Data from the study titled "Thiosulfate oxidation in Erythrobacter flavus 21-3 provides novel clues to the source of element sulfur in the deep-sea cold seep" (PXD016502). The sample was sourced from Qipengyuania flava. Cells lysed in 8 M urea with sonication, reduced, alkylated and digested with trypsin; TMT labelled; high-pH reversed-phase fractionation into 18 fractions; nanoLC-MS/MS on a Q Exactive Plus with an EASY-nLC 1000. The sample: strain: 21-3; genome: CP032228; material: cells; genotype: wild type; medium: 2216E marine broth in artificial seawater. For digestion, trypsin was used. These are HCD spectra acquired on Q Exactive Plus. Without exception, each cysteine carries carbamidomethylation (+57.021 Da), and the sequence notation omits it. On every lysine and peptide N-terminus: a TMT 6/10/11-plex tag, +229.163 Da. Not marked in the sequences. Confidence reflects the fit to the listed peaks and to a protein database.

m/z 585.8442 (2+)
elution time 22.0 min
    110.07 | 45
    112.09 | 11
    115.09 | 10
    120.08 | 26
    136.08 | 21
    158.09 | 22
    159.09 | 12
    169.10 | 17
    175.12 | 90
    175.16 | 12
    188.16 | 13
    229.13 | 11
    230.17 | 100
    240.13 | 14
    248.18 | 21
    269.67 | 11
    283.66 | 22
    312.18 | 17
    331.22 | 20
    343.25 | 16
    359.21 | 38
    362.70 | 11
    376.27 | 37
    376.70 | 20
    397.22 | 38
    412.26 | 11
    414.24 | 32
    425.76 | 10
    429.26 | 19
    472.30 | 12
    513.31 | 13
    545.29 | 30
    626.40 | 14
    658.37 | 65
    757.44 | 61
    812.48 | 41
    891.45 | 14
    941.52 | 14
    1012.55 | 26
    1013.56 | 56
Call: EWLVPAAR
Certainty: 0.99
Mods: only the fixed ones
Elemental formula: C52[13C]4H88N13[15N]O13
Theoretical neutral mass: 1169.6760 Da
Cleavages seen: 5 of 7
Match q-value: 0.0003
Observed mass: 1169.674 Da
Residues the ladder does not order: P5-A7
Peak identities: 175.12 is y1 | 414.24 is y4 | 626.40 is y6 | 812.48 is y7 | 359.21 is b1 | 545.29 is b2 | 658.37 is b3 | 757.44 is b4 | 158.09 is y1-NH3 | 229.13 is y2-NH3 | 397.22 is y4-NH3 | 331.22 is a1 | 169.10 is internal PA | 240.13 is internal PAA | 112.09 is imm R-NH3 | 159.09 is imm W | 230.17 is intact tag